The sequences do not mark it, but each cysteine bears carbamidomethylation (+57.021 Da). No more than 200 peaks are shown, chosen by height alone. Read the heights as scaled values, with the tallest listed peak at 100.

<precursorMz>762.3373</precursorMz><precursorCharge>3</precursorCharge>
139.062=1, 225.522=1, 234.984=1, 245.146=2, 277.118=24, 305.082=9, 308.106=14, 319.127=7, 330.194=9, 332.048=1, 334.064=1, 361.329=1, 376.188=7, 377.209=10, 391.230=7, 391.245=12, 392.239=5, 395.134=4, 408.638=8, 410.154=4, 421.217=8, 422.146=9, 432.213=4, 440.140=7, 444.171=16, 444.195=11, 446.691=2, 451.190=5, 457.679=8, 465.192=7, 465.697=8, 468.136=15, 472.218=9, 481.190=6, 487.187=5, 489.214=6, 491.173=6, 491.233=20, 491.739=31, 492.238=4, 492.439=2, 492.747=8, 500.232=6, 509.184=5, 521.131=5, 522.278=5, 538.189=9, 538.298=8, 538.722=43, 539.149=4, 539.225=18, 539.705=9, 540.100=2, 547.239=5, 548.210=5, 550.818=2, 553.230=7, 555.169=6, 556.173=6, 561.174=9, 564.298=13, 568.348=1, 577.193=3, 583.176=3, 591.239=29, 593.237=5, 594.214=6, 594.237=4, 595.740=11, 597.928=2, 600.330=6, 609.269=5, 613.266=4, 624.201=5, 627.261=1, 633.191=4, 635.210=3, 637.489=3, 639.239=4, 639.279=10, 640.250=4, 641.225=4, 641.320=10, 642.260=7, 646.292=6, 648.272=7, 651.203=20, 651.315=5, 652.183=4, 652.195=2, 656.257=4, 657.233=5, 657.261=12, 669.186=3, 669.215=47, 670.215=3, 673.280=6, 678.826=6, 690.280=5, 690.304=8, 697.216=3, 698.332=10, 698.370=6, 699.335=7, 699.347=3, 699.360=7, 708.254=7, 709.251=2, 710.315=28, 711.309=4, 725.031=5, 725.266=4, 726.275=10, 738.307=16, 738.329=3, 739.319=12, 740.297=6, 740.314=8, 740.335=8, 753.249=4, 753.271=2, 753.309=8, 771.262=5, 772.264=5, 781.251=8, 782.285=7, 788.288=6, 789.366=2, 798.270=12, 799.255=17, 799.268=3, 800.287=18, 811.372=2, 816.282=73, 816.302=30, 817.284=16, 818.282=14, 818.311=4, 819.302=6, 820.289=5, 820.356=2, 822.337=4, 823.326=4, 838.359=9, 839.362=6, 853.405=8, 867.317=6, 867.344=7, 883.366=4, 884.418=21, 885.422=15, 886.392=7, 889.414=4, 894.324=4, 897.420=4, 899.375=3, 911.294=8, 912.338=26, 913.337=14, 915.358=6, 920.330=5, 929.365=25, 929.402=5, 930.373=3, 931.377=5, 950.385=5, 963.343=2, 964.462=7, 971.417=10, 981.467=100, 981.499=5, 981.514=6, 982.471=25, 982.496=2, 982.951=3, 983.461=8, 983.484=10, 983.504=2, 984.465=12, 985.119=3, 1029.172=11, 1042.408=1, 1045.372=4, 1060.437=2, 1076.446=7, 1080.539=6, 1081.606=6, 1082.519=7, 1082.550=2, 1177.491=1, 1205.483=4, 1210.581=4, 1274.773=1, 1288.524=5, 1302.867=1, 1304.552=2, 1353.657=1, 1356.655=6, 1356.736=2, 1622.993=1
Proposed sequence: CCFSNFIFEVPWCFFPK
Chance of being right: 0.98
Chemical formula: C110H145N23O25S3
Theoretical neutral mass: 2283.9944 Da
Share of listed intensity explained: 38%
Bonds covered: 12 of 16
From protein: Trefoil factor 2 (TFF2, Q03403)
Residues: 106-122
Precursor neutral mass: 2283.990 Da
Peak annotations:
m/z 376.188: int(FEV)
m/z 391.230: y3
m/z 440.140: a3
m/z 444.171: int(PWC)
m/z 468.136: b3
m/z 491.233: y7(2+)
m/z 509.184: int(CFSN)
m/z 538.298: y4
m/z 555.169: b4
m/z 591.239: int(PWCF)
m/z 651.203: b5-18
m/z 652.183: b5-17
m/z 669.215: b5
m/z 670.215: b5 iso1
m/z 678.826: y10(2+)
m/z 698.332: y5
m/z 699.335: y5 iso1
m/z 738.307: int(PWCFF)
m/z 788.288: a6
m/z 798.270: b6-18
m/z 799.255: b6-17
m/z 799.268: b6-18 iso1
m/z 816.282: b6
m/z 817.284: b6 iso1
m/z 818.282: b6 iso2
m/z 884.418: y6
m/z 885.422: y6 iso1
m/z 912.338: b7-17
m/z 913.337: b7-17 iso1
m/z 929.365: b7
m/z 930.373: b7 iso1
m/z 981.467: y7
m/z 982.471: y7 iso1
m/z 1076.446: b8
m/z 1080.539: y8
m/z 1205.483: b9
m/z 1304.552: b10
m/z 1356.655: y10

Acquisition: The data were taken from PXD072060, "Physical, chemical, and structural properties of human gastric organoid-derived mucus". The study covers Homo sapiens and Sus scrofa domesticus. Proteolysis was carried out with trypsin. Instrument = Bruker Daltonics timsTOF series.